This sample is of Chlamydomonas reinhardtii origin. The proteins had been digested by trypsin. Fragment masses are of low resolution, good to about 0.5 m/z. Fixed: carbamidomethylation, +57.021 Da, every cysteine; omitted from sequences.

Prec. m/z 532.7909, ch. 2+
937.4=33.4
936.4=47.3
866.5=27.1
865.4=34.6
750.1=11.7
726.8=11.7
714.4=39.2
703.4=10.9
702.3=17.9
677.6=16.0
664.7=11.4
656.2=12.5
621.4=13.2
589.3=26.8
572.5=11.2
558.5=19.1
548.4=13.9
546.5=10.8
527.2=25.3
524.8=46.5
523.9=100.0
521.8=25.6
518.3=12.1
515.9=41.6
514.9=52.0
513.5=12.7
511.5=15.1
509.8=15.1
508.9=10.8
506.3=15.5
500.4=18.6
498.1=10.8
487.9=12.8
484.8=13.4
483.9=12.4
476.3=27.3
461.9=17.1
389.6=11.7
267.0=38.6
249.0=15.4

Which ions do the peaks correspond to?
518.3 is y5, 589.3 is y6, 702.3 is y7, 865.4 is y8, 936.4 is y9, 476.3 is b4, 523.9 is prec-H2O++, 937.4 is y9 isotope

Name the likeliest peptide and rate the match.
KAYLAENAGK, secure, 99%

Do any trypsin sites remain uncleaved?
1 missed, following K1.

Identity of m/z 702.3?
Identity of m/z 702.3: y7 - the last 7 residues (LAENAGK), charge 1+.